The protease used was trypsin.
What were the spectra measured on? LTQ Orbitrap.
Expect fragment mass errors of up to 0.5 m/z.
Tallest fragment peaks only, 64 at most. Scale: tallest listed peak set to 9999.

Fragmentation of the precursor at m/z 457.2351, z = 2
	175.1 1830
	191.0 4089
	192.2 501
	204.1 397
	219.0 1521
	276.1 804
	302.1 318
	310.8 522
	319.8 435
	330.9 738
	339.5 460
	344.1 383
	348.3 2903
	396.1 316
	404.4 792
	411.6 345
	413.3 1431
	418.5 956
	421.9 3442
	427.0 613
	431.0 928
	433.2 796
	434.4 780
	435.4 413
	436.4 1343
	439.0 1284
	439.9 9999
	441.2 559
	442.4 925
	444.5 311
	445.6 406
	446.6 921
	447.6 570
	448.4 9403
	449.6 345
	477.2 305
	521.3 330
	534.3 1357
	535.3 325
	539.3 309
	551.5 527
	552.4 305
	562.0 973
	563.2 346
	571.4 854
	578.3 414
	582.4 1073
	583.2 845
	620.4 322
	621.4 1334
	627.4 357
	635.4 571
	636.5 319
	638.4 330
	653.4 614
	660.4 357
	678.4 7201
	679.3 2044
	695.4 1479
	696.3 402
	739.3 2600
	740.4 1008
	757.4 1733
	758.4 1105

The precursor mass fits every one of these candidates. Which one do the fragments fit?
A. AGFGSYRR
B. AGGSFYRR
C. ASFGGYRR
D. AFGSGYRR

Option D. b and y ions matched in the spectrum: 8 for A, 5 for B, 7 for C and 12 for D.

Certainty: 0.98
Fragment assignments:
175.1: y1
191.0: a2
219.0: b2
276.1: b3
348.3: y6++
421.9: y7++
448.4: precursor-H2O++
477.2: y3-NH3
534.3: y4-NH3
535.3: y4-NH3 isotope
620.4: y5-H2O
621.4: y5-NH3
638.4: y5
695.4: y6
696.3: y6 isotope
739.3: b7
740.4: b7 isotope